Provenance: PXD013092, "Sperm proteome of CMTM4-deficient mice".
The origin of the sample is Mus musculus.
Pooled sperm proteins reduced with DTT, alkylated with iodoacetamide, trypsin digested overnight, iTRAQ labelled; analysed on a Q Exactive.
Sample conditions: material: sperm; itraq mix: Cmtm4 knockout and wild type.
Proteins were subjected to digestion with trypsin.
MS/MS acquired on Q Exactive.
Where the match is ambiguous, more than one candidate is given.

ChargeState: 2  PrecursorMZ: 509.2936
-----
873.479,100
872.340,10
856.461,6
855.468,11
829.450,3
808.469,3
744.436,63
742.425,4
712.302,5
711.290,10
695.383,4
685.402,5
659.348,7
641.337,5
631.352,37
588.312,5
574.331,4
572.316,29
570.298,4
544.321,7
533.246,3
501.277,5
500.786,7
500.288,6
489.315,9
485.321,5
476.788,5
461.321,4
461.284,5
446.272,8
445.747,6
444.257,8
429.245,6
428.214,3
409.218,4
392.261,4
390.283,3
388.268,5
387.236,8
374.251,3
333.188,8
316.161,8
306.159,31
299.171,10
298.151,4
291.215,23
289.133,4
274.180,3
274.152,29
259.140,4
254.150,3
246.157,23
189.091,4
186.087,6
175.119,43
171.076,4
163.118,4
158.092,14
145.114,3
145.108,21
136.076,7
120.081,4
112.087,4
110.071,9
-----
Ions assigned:
mz,ion
175.119,y1
333.188,y3
446.272,y4
574.331,y5
631.352,y6
744.436,y7
274.152,b1
387.236,b2
444.257,b3
572.316,b4
685.402,b5
742.425,b6
158.092,y1-NH3
259.140,y2-NH3
316.161,y3-NH3
429.245,y4-NH3
246.157,a1
544.321,a4
500.288,parent-H2O²⁺
500.786,parent-NH3²⁺
186.087,int. GQ
299.171,int. LGQ
112.087,R-NH3 immonium
145.108,cleaved tag
Leading candidate: [+144.1021]-ELGQIGTR, 99%
Mods: an iTRAQ 4-plex tag on the N-terminus
Calculated monoisotopic mass: 1016.5736 Da
Cleavages seen: 7 of 7
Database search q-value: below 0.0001
Protein match: Lipid droplet-regulating VLDL assembly factor AUP1 (Aup1, P70295)
Taxon: Mus musculus